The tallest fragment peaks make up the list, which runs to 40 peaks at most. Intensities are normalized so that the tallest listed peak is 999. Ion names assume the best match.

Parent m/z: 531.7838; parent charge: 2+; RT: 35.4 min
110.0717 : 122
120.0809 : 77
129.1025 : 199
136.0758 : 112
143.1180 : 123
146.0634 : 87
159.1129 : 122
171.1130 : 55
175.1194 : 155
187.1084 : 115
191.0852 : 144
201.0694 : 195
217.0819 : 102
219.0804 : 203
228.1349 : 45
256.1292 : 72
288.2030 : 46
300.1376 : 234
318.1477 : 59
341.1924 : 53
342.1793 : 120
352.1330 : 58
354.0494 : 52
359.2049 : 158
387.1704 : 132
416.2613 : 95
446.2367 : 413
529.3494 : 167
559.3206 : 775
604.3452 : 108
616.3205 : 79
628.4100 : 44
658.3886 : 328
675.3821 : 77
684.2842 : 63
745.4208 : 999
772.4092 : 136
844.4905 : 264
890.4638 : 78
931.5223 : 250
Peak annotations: y1+ +R at 175.1194; y3+ +PS at 359.2049; y4+ +S at 446.2367; y5+ +L at 559.3206; y6+ +V at 658.3886; y7+ +S at 745.4208; y8+ +V at 844.4905; y9+ +S at 931.5223; b2+ +MS at 219.0804; b3+ +V at 318.1477; y3-H2O+ at 341.1924; y3-NH3+ at 342.1793; b2-H2O+ at 201.0694; b3-H2O+ at 300.1376; b4-H2O+ at 387.1704; a2+ at 191.0852; internal-SV-CO at 159.1129; internal-SV at 187.1084
Match: MSVSVLSPSR
Estimated confidence: 0.99
Formula: C44H79N13O15S
Theoretical neutral mass: 1061.5539 Da
Explained intensity: 70%
Cleavages seen: 8 of 9
Neutral mass: 1061.553 Da
Order not fixed by the main ion series: P8-S9

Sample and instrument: The material is from Homo sapiens. Digestion was done with trypsin. Which fragmentation method? HCD.